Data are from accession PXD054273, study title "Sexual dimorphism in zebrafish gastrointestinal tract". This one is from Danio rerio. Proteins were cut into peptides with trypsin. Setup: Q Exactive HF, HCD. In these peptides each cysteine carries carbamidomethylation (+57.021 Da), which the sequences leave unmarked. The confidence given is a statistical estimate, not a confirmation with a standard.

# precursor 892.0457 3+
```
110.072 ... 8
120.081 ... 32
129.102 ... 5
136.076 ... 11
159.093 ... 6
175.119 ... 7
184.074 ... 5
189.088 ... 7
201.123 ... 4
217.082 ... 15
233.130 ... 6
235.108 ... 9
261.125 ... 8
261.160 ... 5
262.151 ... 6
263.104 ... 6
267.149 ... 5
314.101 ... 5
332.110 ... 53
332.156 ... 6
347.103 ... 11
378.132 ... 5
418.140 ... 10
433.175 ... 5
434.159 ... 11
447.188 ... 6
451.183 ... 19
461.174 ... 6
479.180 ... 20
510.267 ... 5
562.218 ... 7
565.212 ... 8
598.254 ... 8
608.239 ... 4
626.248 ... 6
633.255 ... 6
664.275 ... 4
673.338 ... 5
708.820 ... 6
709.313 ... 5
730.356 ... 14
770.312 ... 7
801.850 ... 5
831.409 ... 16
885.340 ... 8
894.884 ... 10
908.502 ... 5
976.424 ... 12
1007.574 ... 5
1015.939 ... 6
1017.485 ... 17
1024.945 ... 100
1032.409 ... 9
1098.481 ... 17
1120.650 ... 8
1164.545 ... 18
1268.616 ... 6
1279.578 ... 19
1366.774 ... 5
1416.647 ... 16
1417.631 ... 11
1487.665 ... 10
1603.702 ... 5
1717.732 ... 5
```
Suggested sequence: TDDFFPYADDAHDFWTGYFTSR
Confidence: near certain
Other contenders: nothing close
Modifications: none
Molecular formula: C125H156N28O39
Monoisotopic mass: 2673.1084 Da
Intensity explained: 78%
Backbone bonds with an ion: 19 of 21
Observed mass: 2673.115 Da
Residues whose order the peaks leave open: T1-D2, F19-T20
Identified fragments:
```
110.072 ... 8 [H immonium]
120.081 ... 32 [F immonium]
129.102 ... 5 [?]
136.076 ... 11 [Y immonium]
159.093 ... 6 [W immonium]
175.119 ... 7 [y(1)]
184.074 ... 5 [?]
189.088 ... 7 [a(2)]
201.123 ... 4 [?]
217.082 ... 15 [b(2)]
233.130 ... 6 [internal PY-CO]
235.108 ... 9 [internal YA]
261.125 ... 8 [internal PY]
261.160 ... 5 [?]
262.151 ... 6 [y(2)]
263.104 ... 6 [internal DF]
267.149 ... 5 [?]
314.101 ... 5 [b(3)-H2O]
332.110 ... 53 [b(3)]
332.156 ... 6 [?]
347.103 ... 11 [?]
378.132 ... 5 [internal DDF]
418.140 ... 10 [?]
433.175 ... 5 [?]
434.159 ... 11 [?]
447.188 ... 6 [internal PYAD]
451.183 ... 19 [a(4)]
461.174 ... 6 [b(4)-H2O]
479.180 ... 20 [b(4)]
510.267 ... 5 [y(4)]
562.218 ... 7 [internal PYADD]
565.212 ... 8 [?]
598.254 ... 8 [a(5)]
608.239 ... 4 [b(5)-H2O]
626.248 ... 6 [b(5)]
633.255 ... 6 [internal PYADDA]
664.275 ... 4 [?]
673.338 ... 5 [y(5)]
708.820 ... 6 [y(11)(2+)]
709.313 ... 5 [?]
730.356 ... 14 [y(6)]
770.312 ... 7 [?]
801.850 ... 5 [y(13)(2+)]
831.409 ... 16 [y(7)]
885.340 ... 8 [?]
894.884 ... 10 [y(15)(2+)]
908.502 ... 5 [?]
976.424 ... 12 [y(16)(2+)]
1007.574 ... 5 [?]
1015.939 ... 6 [y(17)-H2O(2+)]
1017.485 ... 17 [y(8)]
1024.945 ... 100 [y(17)(2+)]
1032.409 ... 9 [?]
1098.481 ... 17 [y(18)(2+)]
1120.650 ... 8 [?]
1164.545 ... 18 [y(9)]
1268.616 ... 6 [?]
1279.578 ... 19 [y(10)]
1366.774 ... 5 [?]
1416.647 ... 16 [y(11)]
1417.631 ... 11 [?]
1487.665 ... 10 [y(12)]
1603.702 ... 5 [?]
1717.732 ... 5 [y(14)]
```